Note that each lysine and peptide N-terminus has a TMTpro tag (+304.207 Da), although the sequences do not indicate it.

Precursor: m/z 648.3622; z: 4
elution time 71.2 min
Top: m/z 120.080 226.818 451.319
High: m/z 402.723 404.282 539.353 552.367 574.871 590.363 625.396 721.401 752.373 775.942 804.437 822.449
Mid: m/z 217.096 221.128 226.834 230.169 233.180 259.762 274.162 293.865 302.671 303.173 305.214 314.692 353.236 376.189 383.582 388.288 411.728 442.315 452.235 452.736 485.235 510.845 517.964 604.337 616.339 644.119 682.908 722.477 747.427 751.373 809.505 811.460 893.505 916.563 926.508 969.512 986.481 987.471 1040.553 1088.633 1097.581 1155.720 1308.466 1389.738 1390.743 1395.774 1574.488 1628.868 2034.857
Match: VWMTFAGEDTAGHKK
ID confidence: near certain
Other possibilities: n/a
Modified residues: only the fixed ones; Molecular formula: C99[13C]21H187N23[15N]6O31S; Theoretical neutral mass: 2589.4195 Da; Mass error: +0.1 ppm; Bonds covered: 14 of 14; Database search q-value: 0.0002; Protein's organism: Bdellovibrio bacteriovorus; Observed mass: 2589.420 Da; Residues the ladder does not order: none
Marked peaks:
mz,ion
120.080,immonium F
305.214,cleaved tag
383.582,y5³⁺
404.282,b1
442.315,y2²⁺
451.319,y1
510.845,y3²⁺
539.353,y4²⁺
574.871,y5²⁺
590.363,b2
625.396,y6²⁺
682.908,y7²⁺
721.401,b3
747.427,y8²⁺
775.942,y9²⁺
804.437,b4-H2O
811.460,y10²⁺
822.449,b4
926.508,y12-H2O²⁺
969.512,b5
1040.553,b6
1097.581,b7
Likely co-fragmented peptide: QNGM[+15.9949]FSFSGLTK, charge 3, m/z 647.68; its peaks: y2 552.367, b3 604.337, y4 722.477, b4 751.373, y5 809.505

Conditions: Biological source: Bdellovibrio bacteriovorus HD100. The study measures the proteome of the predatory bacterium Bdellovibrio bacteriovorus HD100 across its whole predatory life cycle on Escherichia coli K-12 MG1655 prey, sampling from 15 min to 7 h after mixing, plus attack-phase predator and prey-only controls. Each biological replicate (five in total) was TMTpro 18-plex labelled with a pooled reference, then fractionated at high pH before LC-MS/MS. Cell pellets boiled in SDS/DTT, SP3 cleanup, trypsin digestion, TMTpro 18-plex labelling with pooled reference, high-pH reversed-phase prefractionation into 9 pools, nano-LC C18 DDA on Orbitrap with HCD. The sample: strain: HD100 and K-12 MG1655; material: cell pellet; genotype: wild type; medium: Ca/HEPES buffer. The digestion used trypsin. MS used: Orbitrap Fusion Lumos.